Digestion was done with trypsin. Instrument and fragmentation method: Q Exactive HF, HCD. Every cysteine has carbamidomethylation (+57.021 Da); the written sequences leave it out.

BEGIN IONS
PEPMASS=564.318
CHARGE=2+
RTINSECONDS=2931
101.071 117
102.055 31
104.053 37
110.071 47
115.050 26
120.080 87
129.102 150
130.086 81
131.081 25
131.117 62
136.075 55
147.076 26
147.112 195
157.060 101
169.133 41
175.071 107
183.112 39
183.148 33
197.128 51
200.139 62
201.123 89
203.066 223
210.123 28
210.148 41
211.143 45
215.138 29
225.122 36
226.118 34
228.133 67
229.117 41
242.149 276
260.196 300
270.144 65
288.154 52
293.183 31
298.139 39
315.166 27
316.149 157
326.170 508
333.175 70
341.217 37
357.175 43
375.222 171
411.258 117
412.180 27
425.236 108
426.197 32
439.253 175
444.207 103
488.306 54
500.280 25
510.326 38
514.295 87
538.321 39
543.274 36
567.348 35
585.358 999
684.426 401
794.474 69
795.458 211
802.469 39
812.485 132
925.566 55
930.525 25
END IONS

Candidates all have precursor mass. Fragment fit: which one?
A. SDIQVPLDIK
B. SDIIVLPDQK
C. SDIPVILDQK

A, that is, SDIQVPLDIK.

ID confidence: 99%
Fragment matches:
- 147.112: y1
- 260.196: y2
- 375.222: y3
- 488.306: y4
- 585.358: y5
- 293.183: y5++
- 684.426: y6
- 812.485: y7
- 925.566: y8
- 203.066: b2
- 316.149: b3
- 444.207: b4
- 543.274: b5
- 129.102: y1-H2O
- 130.086: y1-NH3
- 567.348: y5-H2O
- 794.474: y7-H2O
- 795.458: y7-NH3
- 298.139: b3-H2O
- 426.197: b4-H2O
- 175.071: a2
- 288.154: a3
- 169.133: VP-CO internal
- 183.148: PL-CO internal
- 197.128: VP internal
- 200.139: QV-CO internal
- 201.123: DI-CO internal
- 211.143: PL internal
- 228.133: QV internal
- 229.117: DI internal
- 242.149: IQ internal
- 326.170: PLD internal
- 341.217: IQV internal
- 357.175: DIQ internal
- 425.236: VPLD internal
- 439.253: PLDI internal
- 101.071: imm. Q